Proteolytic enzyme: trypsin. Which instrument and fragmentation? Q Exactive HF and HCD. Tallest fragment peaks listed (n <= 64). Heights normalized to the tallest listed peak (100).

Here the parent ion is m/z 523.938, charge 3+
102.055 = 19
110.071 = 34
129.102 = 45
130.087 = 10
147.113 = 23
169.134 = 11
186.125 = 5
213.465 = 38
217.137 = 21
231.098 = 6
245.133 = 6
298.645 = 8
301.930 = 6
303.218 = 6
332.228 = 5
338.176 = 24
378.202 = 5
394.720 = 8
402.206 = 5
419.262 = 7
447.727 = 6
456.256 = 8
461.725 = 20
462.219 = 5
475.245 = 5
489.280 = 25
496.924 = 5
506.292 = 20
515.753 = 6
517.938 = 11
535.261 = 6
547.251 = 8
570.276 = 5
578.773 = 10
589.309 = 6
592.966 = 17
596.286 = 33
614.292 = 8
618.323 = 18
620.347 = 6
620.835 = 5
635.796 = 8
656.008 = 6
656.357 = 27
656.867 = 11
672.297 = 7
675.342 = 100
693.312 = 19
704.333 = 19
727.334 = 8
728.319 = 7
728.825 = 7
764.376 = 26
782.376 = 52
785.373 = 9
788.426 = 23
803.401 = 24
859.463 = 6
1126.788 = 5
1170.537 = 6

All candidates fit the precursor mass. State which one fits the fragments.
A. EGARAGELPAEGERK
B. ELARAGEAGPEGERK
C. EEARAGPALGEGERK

Result: C, EEARAGPALGEGERK. Match counts for b and y ions: 4 for A, 4 for B and 13 for C.

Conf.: secure
Fragment matches: 102.055 -> a1, 129.102 -> y1-H2O, 130.087 -> y1-NH3, 147.113 -> y1, 231.098 -> a2, 298.645 -> b6-H2O++, 303.218 -> y2, 338.176 -> y6++, 394.720 -> y7++, 489.280 -> y4, 517.938 -> precursor-H2O+++, 596.286 -> b6-H2O, 614.292 -> b6, 618.323 -> y5, 620.835 -> y12++, 656.357 -> y13++, 675.342 -> y6, 764.376 -> b8-H2O, 782.376 -> b8, 788.426 -> y7, 859.463 -> y8